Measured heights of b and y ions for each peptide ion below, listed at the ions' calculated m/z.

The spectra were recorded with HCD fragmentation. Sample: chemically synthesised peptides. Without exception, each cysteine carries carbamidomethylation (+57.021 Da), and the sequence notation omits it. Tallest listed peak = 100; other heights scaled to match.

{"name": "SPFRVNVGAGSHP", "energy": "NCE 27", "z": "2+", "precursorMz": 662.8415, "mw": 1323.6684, "msms": {"116.071": [11, "y1"], "185.092": [1, "b2"], "253.130": [8, "y2"], "340.162": [2, "y3"], "397.183": [2, "y4"], "429.235": [2, "b8++"], "468.220": [3, "y5"], "488.262": [2, "b4"], "493.264": [2, "b10++"], "525.242": [3, "y6"], "536.780": [4, "b11++"], "570.799": [2, "y11++"], "605.310": [100, "b12++"], "701.373": [2, "b6"], "800.441": [5, "b7"], "857.463": [3, "b8"], "928.500": [4, "b9"], "985.521": [7, "b10"], "1072.553": [36, "b11"], "1209.612": [7, "b12"]}}

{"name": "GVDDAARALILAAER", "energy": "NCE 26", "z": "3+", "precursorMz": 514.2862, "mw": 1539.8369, "msms": {"157.097": [16, "b2"], "175.119": [2, "y1"], "272.124": [4, "b3"], "280.164": [7, "y5++"], "304.162": [2, "y2"], "336.706": [2, "y6++"], "343.167": [2, "b7++"], "375.199": [14, "y3"], "378.685": [7, "b8++"], "387.151": [1, "b4"], "435.227": [9, "b9++"], "446.236": [32, "y4"], "491.769": [6, "b10++"], "506.817": [2, "y9++"], "542.335": [8, "y10++"], "548.311": [2, "b11++"], "559.320": [29, "y5"], "577.854": [10, "y11++"], "635.367": [16, "y12++"], "672.404": [12, "y6"], "683.870": [1, "b14++"], "685.326": [1, "b7"], "692.881": [100, "y13++"], "756.363": [6, "b8"], "869.448": [11, "b9"], "982.532": [8, "b10"]}}

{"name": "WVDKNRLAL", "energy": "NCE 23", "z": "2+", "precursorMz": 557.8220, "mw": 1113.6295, "msms": {"132.102": [8, "y1"], "286.155": [28, "b2"], "400.214": [4, "b6++"], "401.182": [10, "b3"], "415.248": [20, "y7++"], "456.756": [14, "b7++"], "464.782": [18, "y8++"], "472.324": [4, "y4"], "492.275": [50, "b8++"], "529.277": [7, "b4"], "586.367": [15, "y5"], "714.462": [16, "y6"], "829.489": [100, "y7"], "928.557": [19, "y8"]}}

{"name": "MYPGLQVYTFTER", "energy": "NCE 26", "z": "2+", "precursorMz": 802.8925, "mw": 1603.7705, "msms": {"295.111": [3, "b2"], "552.278": [1, "y4"], "562.269": [1, "b5"], "653.325": [3, "y5"], "655.841": [100, "y11++"], "737.372": [4, "y12++"], "816.389": [8, "y6"], "915.457": [5, "y7"], "1043.516": [6, "y8"], "1156.600": [1, "y9"], "1213.621": [3, "y10"], "1310.674": [9, "y11"]}}